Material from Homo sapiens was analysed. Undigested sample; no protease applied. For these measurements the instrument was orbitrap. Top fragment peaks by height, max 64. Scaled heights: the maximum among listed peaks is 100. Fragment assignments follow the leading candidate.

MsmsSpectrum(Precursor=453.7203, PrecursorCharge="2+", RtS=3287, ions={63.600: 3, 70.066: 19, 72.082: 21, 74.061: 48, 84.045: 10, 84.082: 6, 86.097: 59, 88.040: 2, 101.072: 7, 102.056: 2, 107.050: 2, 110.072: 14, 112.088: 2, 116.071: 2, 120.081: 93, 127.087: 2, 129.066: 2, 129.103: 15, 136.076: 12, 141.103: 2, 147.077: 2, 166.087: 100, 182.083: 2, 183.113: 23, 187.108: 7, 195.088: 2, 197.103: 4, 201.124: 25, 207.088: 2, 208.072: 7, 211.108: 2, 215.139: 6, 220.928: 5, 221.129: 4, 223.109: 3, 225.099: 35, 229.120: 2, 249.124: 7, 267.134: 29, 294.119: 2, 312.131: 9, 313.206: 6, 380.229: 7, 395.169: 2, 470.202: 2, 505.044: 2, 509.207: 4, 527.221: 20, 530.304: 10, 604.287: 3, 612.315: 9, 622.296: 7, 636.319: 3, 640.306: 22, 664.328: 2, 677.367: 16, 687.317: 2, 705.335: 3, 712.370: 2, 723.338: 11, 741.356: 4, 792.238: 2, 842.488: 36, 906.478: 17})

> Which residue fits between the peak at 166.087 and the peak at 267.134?
A residue mass of 101.048, that of threonine (T), matches the observed gap of 101.047.

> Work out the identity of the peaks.
166.09: y1; 120.08: imm. F; 86.10: imm. L/I; 74.06: imm. T; 225.10: b2; 267.13: y2; 640.31: b7; 527.22: b6; 110.07: imm. H; 723.34: b8-H2O; 612.32: a7; 312.13: b3; 249.12: y2-H2O; 622.30: b7-H2O; 215.14: internal-LT; 509.21: b6-H2O; 741.36: b8; 197.10: a2; 664.33: y7-H2O; 395.17: b4-H2O; 470.20: b5; 207.09: b2-H2O; 294.12: b3-H2O

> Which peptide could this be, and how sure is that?
SHSTGGLTF - confident

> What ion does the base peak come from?
What appears at m/z 166.087 is y1, namely the last residue (F), charge 1+.

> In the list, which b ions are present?
b2, b3, b5, b6, b7 and b8.

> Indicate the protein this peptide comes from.
ERI1 exoribonuclease 2 (ERI2, A8K979), residues 654 to 662.

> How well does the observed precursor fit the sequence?
Theoretical m/z 453.7194; mass error +1.9 ppm.